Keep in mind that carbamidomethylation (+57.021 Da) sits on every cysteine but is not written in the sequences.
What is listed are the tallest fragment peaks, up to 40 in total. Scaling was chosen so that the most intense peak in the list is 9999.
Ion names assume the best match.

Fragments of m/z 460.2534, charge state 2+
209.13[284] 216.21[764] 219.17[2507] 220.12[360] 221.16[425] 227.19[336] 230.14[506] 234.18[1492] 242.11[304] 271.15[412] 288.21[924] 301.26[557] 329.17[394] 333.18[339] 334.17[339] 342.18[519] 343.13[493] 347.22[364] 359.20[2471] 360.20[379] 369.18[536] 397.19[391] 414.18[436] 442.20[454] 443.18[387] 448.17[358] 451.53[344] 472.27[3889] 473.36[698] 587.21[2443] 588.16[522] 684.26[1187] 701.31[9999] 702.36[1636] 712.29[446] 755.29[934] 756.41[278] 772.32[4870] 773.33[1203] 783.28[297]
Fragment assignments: {"288.21": "y2", "359.20": "y3", "472.27": "y4", "587.21": "y5", "701.31": "y6", "772.32": "y7", "219.17": "b2", "333.18": "b3", "448.17": "b4", "271.15": "y2-17", "684.26": "y6-17", "755.29": "y7-17", "360.20": "y3 M+1", "473.36": "y4 M+1", "588.16": "y5 M+1", "702.36": "y6 M+1", "756.41": "y7-17 M+1", "773.33": "y7 M+1"}
Interpretation: FANDLALR
How sure: confident, 99%
Not ruled out: none close
Modified residues: none
Calculated monoisotopic mass: 918.4923 Da
Error: -0.1 ppm
Cleavages seen: 6 of 7
From protein: Uncharacterized protein YfjC (yfjC, O31556)
Precursor neutral mass: 918.492 Da
Order not fixed by the main ion series: L7-R8

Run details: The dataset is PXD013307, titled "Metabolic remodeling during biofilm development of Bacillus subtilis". Taxonomy: Bacillus subtilis subsp. subtilis NCIB 3610 = ATCC 6051 = DSM 10. Experimental condition: strain: NCIB 3610; material: pellicle biofilm cells; time: 28 h. Enzyme used for proteolysis: trypsin. Which fragmentation method? HCD. MS2 resolution: low (0.5 m/z tolerance).